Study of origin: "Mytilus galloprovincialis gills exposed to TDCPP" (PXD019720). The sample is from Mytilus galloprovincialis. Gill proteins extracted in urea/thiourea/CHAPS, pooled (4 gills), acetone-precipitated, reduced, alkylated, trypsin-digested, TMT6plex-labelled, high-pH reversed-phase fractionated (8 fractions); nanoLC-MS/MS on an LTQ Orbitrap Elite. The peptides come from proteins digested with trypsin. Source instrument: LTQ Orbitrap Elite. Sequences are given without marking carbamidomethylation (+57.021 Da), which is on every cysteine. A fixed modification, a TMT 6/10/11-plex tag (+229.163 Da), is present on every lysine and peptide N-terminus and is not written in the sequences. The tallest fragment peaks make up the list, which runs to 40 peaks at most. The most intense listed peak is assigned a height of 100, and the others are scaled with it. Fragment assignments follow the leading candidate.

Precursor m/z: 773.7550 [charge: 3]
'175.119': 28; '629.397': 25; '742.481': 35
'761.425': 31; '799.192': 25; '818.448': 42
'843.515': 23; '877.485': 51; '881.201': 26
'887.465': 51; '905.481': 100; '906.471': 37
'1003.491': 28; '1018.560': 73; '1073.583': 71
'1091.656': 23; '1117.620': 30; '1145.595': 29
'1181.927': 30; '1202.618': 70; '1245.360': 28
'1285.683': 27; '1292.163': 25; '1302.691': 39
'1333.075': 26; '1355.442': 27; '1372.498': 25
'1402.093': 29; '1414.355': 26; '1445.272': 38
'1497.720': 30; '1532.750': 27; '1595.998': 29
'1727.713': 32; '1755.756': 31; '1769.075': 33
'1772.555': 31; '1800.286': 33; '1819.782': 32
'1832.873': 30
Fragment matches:
175.119: y1
629.397: y5
742.481: y6
1073.583: y9
1202.618: y10
761.425: b5
818.448: b6
905.481: b7
1018.560: b8
1117.620: b9
887.465: b7-H2O
877.485: a7
Likeliest peptide: LTSTEGSLVEDESLIEVLR, probability 99%
Mods: only the fixed ones
Monoisotopic mass: 2318.2420 Da
Intensity explained: 43%
Bond coverage: 9 of 18
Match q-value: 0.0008
Taxon: Mytilus galloprovincialis
Measured neutral mass: 2318.243 Da